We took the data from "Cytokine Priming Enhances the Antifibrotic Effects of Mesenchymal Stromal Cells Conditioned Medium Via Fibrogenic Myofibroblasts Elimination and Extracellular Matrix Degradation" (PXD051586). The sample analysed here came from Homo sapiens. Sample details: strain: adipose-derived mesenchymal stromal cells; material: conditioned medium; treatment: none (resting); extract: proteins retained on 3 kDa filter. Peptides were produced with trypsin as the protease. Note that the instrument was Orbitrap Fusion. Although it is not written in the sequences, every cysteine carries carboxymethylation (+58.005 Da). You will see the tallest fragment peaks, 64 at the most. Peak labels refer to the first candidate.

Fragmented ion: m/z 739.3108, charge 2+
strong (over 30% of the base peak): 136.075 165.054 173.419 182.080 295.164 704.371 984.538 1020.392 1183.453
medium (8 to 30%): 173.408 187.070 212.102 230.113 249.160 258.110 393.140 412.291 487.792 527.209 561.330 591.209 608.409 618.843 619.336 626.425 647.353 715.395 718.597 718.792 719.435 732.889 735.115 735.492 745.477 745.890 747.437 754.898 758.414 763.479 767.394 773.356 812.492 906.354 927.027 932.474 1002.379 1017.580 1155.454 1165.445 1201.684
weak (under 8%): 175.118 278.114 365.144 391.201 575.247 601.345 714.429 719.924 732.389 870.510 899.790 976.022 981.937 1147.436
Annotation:
| m/z | ion |
|---|---|
| 182.08 | y1+ |
| 295.16 | y2+ |
| 187.07 | b2+ |
| 258.11 | b3+ |
| 591.21 | b6+ |
| 906.35 | b9+ |
| 1020.39 | b11+ |
| 1183.45 | b12+ |
| 527.21 | b6-CH4SO+ |
| 1002.38 | b11-H2O+ |
| 1165.45 | b12-H2O+ |
| 230.11 | a3+ |
| 1155.45 | a12+ |
| 278.11 | int GGY |
| 393.14 | int DGGY |
| 136.08 | Imm-Y |
Best match: GEADAM[+15.9949]SLDGGYLY, 0.99
Chemical formula: C63H92N14O25S
From protein: Serotransferrin (TF, Q29443)
Position in protein: 406-419
Organism: Bos taurus
Cleavage: one end was not made by the enzyme